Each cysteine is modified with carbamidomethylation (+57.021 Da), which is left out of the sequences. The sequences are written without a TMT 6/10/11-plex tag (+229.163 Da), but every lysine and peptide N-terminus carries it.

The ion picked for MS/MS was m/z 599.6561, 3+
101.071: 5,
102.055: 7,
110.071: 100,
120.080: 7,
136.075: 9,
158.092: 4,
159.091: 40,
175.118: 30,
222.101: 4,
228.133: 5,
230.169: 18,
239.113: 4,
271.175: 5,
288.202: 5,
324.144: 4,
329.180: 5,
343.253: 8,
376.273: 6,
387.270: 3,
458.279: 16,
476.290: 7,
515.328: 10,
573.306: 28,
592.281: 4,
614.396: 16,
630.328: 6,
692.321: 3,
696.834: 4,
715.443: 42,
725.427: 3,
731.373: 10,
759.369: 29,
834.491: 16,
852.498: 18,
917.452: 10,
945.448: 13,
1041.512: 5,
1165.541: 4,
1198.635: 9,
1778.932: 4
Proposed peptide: LDDGEWHTVQVLR (0.99)
Elemental formula: C77[13C]4H126N21[15N]O24
Theoretical neutral mass: 1795.9420 Da
Mass error: +2.5 ppm
Intensity explained: 89%
Backbone bonds with an ion: 12 of 12
Precursor neutral mass: 1795.946 Da
Order not fixed by the main ion series: none
Peaks accounted for:
101.071: 5 = immonium Q,
102.055: 7 = immonium E,
110.071: 100 = immonium H,
120.080: 7 = ?,
136.075: 9 = ?,
158.092: 4 = y1-NH3,
159.091: 40 = immonium W,
175.118: 30 = y1,
222.101: 4 = ?,
228.133: 5 = internal-VQ,
230.169: 18 = tag ion,
239.113: 4 = internal-HT,
271.175: 5 = y2-NH3,
288.202: 5 = y2,
324.144: 4 = internal-WH,
329.180: 5 = internal-TVQ,
343.253: 8 = b1,
376.273: 6 = ?,
387.270: 3 = y3,
458.279: 16 = b2,
476.290: 7 = ?,
515.328: 10 = y4,
573.306: 28 = b3,
592.281: 4 = b8++,
614.396: 16 = y5,
630.328: 6 = b4,
692.321: 3 = ?,
696.834: 4 = b10-H2O++,
715.443: 42 = y6,
725.427: 3 = ?,
731.373: 10 = a5,
759.369: 29 = b5,
834.491: 16 = y7-H2O,
852.498: 18 = y7,
917.452: 10 = a6,
945.448: 13 = b6,
1041.512: 5 = ?,
1165.541: 4 = b8-H2O,
1198.635: 9 = ?,
1778.932: 4 = ?

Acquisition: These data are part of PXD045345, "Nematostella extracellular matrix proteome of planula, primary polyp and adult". Organism: Nematostella vectensis. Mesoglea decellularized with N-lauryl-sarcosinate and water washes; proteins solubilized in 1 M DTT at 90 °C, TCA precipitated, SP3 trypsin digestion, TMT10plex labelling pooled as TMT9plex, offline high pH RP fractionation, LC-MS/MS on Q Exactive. Sample conditions: material: decellularized mesoglea (extracellular matrix). Digestion of the proteins employed trypsin. Measurements were performed with Q Exactive as the instrument.